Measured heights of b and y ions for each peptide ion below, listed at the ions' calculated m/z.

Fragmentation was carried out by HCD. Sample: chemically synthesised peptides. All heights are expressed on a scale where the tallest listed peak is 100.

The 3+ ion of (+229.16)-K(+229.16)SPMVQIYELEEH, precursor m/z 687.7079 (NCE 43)
156.077/100 y1
285.119/7 y2
294.218/4 b1++
337.734/12 b2++
386.260/2 b3++
414.162/2 y3
451.780/37 b4++
501.315/31 b5++
527.246/1 y4
565.344/69 b6++
587.428/6 b1
621.886/16 b7++
674.460/4 b2
703.418/4 b8++
767.939/3 b9++
902.553/4 b4
1001.622/5 b5
1129.680/4 b6

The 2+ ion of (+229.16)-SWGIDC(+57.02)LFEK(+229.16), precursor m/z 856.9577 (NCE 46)
317.202/100 b1
376.276/54 y1
503.282/38 b2
505.318/26 y2
560.303/71 b3
652.387/22 y3
673.387/17 b4
765.471/6 y4
788.414/70 b5
925.501/8 y5
948.445/21 b6
1040.528/3 y6
1061.529/5 b7
1210.634/2 y8

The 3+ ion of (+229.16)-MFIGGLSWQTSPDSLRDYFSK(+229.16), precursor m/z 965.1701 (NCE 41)
361.211/100 b1
376.276/33 y1
463.308/26 y2
508.279/96 b2
522.787/3 y6++
579.329/2 y7++
610.376/18 y3
621.363/35 b3
622.845/42 y8++
678.385/23 b4
728.885/9 y10++
735.406/55 b5
772.401/9 y11++
773.440/32 y4
822.925/3 y12++
848.490/30 b6
886.954/4 y13++
888.466/20 y5
935.522/39 b7
979.994/4 y14++
1023.510/6 y15++
1061.035/2 b17++
1108.563/2 y17++
1121.602/5 b8
1137.074/7 y18++
1157.652/3 y7
1193.616/5 y19++
1244.684/16 y8
1249.660/6 b9
1267.150/3 y20++
1350.708/3 b10
1359.711/3 y9
1456.763/7 y10
1543.795/4 y11
1644.843/5 y12
1772.902/3 y13

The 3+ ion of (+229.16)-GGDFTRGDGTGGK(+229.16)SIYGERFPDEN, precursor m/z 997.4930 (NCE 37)
133.061/5 y1
287.192/4 b1
344.213/5 b2
432.232/13 b6++
459.240/78 b3
474.183/14 y4
518.256/100 b8++
606.308/5 b4
621.251/11 y5
707.356/6 b5
777.353/11 y6
863.457/7 b6
876.457/12 b14++
933.000/8 b15++
978.487/31 y16++
1035.506/47 b8
1064.511/8 y18++
1107.563/11 b18++
1126.480/7 y9
1250.596/7 b11

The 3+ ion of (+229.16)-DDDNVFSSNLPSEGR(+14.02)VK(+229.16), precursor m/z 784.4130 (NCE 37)
345.197/30 b1
351.745/45 y4++
376.276/43 y1
460.224/46 b2
475.344/22 y2
508.309/40 y7++
564.851/22 y8++
575.251/68 b3
665.388/13 y10++
689.294/80 b4
702.482/11 y4
708.904/18 y11++
782.438/30 y12++
788.362/100 b5
888.994/30 y14++
935.431/34 b6
946.507/17 y15++
1004.021/12 y16++
1015.610/93 y7
1022.463/17 b7
1109.495/11 b8
1128.694/12 y8
1223.538/33 b9
1329.769/13 y10
1563.869/13 y12

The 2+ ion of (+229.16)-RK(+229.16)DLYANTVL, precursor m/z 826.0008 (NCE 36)
132.102/3 y1
231.170/12 y2
386.271/9 b1
567.855/32 b5++
603.374/24 b6++
660.395/100 b7++
710.919/71 b8++
760.453/31 b9++
858.556/19 b3
1134.703/6 b5
1205.741/5 b6
1319.784/8 b7

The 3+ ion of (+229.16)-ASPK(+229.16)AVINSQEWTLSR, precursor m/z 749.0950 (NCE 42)
175.119/80 y1
262.151/19 y2
301.207/70 b1
375.235/15 y3
388.239/66 b2
421.779/43 b4++
457.297/100 b5++
476.283/19 y4
506.831/95 b6++
563.373/43 b7++
620.395/33 b8++
662.362/45 y5
663.911/17 b9++
727.940/23 b10++
791.405/10 y6
792.461/29 b11++
885.501/3 b12++
913.587/7 b5
919.463/9 y7
929.523/16 y14++
973.039/6 y15++
1006.495/15 y8
1120.538/21 y9
1233.622/16 y10
1332.691/8 y11
1403.728/9 y12

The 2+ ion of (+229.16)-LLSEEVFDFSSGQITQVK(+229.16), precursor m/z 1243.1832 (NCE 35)
343.254/57 b1
376.276/100 y1
456.338/38 b2
475.344/34 y2
543.370/22 b3
603.403/23 y3
672.413/29 b4
704.450/50 y4
801.456/71 b5
817.534/13 y5
900.524/49 b6
945.593/6 y6
1002.615/15 y7
1047.592/26 b7
1089.646/14 y8
1162.619/61 b8
1176.679/19 y9
1309.688/13 b9
1323.747/38 y10
1396.720/12 b10
1438.774/14 y11
1540.773/5 b12
1585.842/17 y12
1668.832/7 b13
1684.911/6 y13
1813.953/7 y14

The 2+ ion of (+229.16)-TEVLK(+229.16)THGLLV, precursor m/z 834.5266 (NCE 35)
231.170/7 y2
331.218/14 b1
460.260/38 b2
515.339/19 b5++
538.335/11 y5
559.329/26 b3
565.863/19 b6++
634.392/55 b7++
639.382/6 y6
662.903/100 b8++
672.413/18 b4
719.445/88 b9++
775.987/41 b10++
996.640/7 y7
1029.671/8 b5
1109.724/8 y8
1130.719/3 b6
1208.793/4 y9
1337.835/4 y10

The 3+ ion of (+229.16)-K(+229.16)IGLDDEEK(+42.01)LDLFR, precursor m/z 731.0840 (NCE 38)
175.119/56 y1
294.218/26 b1++
322.187/10 y2
350.760/15 b2++
379.270/27 b3++
435.271/100 y3
435.812/9 b4++
493.326/73 b5++
550.298/15 y4
550.839/68 b6++
587.428/10 b1
615.361/22 b7++
663.382/14 y5
679.882/28 b8++
757.534/2 b3
764.935/32 b9++
821.477/5 b10++
833.488/13 y6
878.990/39 b11++
935.532/1 b12++
962.531/8 y7
985.645/3 b5
1009.067/7 b13++
1091.573/13 y8
1100.672/3 b6
1206.600/14 y9
1321.627/4 y10
1358.757/3 b8
1491.733/4 y12
1604.817/3 y13

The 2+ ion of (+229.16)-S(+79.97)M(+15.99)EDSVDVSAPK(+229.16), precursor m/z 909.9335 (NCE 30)
376.276/12 y1
397.169/13 b1
473.328/100 y2
544.366/20 y3
631.398/27 y4
673.247/3 b3
730.466/39 y5
788.273/11 b4
845.493/18 y6
944.561/6 y7
1031.593/23 y8
1089.401/9 b7
1146.620/5 y9
1188.469/4 b8
1275.663/4 y10
1346.538/2 b10
1422.698/2 y11

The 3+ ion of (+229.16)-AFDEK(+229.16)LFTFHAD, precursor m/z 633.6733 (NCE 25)
205.082/10 y2
342.141/37 y3
489.209/7 y4
525.305/12 b5++
563.303/16 b3
581.847/17 b6++
655.381/22 b7++
668.859/18 y9++
705.905/38 b8++
779.440/100 b9++
847.969/6 b10++